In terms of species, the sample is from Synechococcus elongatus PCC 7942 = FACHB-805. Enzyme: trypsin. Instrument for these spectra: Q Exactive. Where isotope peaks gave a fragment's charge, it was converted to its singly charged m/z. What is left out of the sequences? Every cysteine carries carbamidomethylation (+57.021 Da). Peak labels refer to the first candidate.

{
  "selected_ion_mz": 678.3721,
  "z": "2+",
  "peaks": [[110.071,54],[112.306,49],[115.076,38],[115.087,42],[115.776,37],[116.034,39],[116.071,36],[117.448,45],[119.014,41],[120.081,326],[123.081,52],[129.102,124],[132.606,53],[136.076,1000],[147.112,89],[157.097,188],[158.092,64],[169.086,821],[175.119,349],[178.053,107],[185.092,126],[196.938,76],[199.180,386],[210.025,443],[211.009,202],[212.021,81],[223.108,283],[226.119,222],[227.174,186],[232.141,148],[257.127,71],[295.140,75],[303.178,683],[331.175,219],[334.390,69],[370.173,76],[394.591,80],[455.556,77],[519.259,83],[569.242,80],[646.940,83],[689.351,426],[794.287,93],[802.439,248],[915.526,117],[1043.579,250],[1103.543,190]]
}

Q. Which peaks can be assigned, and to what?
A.
| m/z | ion |
|---|---|
| 303.18 | y2 |
| 689.35 | y6 |
| 175.12 | y1 |
| 1043.58 | y10 |
| 802.44 | y7 |
| 157.10 | a2 |
| 185.09 | b2 |
| 915.53 | y8 |
| 519.26 | y4 |
| 370.17 | b4 |
| 295.14 | b3-H2O |
| 158.09 | y1-NH3 |

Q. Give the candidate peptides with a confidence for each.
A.
#1 SPQGALLAVTDQR, probable, 90%